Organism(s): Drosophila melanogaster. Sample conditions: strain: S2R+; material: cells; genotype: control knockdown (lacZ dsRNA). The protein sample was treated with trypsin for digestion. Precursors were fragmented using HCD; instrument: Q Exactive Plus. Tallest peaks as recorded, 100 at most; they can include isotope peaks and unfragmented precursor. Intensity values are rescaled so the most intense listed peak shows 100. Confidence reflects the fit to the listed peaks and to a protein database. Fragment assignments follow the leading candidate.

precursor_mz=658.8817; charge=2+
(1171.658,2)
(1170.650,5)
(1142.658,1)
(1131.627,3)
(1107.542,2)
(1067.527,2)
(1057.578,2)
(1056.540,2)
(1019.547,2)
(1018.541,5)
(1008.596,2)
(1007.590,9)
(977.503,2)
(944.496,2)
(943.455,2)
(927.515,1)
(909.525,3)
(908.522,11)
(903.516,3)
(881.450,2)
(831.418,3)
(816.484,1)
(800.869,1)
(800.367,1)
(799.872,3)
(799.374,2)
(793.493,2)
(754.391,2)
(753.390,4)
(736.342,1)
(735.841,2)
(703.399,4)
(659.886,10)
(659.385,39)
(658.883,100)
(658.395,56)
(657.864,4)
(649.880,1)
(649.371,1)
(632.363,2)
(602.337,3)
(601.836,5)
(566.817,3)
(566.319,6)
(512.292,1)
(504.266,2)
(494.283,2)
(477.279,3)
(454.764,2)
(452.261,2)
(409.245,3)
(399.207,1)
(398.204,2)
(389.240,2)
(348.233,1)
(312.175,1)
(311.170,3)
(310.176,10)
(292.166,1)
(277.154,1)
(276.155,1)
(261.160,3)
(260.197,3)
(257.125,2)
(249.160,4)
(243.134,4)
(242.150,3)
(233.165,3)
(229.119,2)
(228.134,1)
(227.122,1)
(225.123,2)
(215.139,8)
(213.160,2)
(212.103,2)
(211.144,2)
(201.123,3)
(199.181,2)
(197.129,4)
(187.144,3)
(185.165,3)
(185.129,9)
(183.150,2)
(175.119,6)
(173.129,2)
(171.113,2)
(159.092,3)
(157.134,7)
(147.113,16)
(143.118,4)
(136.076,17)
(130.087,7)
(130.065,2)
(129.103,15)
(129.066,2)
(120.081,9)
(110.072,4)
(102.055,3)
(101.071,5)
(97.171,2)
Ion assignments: 129.103 (y1-H2O), 130.087 (y1-NH3), 136.076 (imm. Y), 147.113 (y1), 157.134 (a2), 185.129 (b2), 292.166 (y2-H2O), 310.176 (y2), 409.245 (y3), 454.764 (b8^2), 658.883 (precursor^2), 659.385 (precursor^2 M+1), 659.886 (precursor^2 M+2), 793.493 (b7), 908.522 (b8), 909.525 (b8 M+1), 1007.590 (b9), 1008.596 (b9 M+1), 1142.658 (a10), 1170.650 (b10), 1171.658 (b10 M+1)
Proposed sequence: ALRLPLQ[+0.9840]DVYK
How sure: very likely, 95%
PTMs: deamidation on Q7; Chemical formula: C61H101N15O17; Calculated monoisotopic mass: 1315.7500 Da; Cleavages seen: 5 of 10; Organism: Drosophila melanogaster; Neutral mass: 1315.749 Da